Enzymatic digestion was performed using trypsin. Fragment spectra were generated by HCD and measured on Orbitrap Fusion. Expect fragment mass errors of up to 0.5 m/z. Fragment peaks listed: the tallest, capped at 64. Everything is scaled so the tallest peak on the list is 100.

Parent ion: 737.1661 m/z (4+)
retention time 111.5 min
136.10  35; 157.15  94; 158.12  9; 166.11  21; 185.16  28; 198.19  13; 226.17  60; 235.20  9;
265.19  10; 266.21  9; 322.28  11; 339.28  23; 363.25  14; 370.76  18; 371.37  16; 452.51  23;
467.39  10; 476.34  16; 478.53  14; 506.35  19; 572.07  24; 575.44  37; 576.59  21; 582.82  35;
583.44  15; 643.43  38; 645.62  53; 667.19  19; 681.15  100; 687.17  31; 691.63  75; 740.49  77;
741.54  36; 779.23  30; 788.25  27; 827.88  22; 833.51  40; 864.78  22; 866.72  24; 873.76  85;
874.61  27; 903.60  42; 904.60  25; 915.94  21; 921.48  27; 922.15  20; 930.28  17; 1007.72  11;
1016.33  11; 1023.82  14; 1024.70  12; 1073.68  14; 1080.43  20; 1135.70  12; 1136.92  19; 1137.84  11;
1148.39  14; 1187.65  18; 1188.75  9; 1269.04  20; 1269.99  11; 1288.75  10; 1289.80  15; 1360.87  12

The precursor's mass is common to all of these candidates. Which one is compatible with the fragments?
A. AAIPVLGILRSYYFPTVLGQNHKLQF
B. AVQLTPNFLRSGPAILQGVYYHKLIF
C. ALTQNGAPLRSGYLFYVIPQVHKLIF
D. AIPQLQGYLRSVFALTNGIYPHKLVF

AIPQLQGYLRSVFALTNGIYPHKLVF, candidate D.

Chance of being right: 99%
Fragment annotation:
a2+: 157.15
y6+: 740.49
y7+ or y16++: 903.60
y5+: 643.43
y6+ isotope: 741.54
imm. Y: 136.10
b2+: 185.16
y24+++: 921.48
y7++: 452.51
y1+: 166.11
y22++: 1269.04
y4+: 506.35
y10+: 1187.65
y6++: 370.76
y9+: 1073.68
y20++: 1148.39
y5++: 322.28
y11+: 1288.75
y2+: 265.19
y10+ isotope: 1188.75